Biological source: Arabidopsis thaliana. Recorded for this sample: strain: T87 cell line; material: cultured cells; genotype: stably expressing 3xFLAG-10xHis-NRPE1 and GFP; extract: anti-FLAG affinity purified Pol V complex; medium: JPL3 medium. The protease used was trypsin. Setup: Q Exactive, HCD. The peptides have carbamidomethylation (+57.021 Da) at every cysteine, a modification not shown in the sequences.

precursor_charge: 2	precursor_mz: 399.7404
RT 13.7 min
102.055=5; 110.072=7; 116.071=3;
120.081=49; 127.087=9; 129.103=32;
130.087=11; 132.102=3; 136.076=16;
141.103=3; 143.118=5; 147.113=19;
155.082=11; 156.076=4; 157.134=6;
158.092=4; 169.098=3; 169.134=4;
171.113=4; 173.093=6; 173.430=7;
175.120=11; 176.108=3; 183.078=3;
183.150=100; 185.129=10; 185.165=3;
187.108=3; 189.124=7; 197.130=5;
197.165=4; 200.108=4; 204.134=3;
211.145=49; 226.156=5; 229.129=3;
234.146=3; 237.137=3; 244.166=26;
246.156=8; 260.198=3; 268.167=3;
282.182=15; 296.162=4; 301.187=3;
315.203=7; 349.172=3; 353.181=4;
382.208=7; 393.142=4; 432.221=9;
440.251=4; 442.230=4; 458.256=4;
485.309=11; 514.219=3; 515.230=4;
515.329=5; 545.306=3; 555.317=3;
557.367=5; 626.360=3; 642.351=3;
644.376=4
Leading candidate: VVDGLAPK
Match probability: 70%
Neutral mass: 797.466 Da
Matched peaks: 147.113 -> y1; 244.166 -> y2; 315.203 -> y3; 485.309 -> y5; 555.317 -> b6; 129.103 -> y1-H2O; 130.087 -> y1-NH3; 226.156 -> y2-H2O; 296.162 -> b3-H2O; 353.181 -> b4-H2O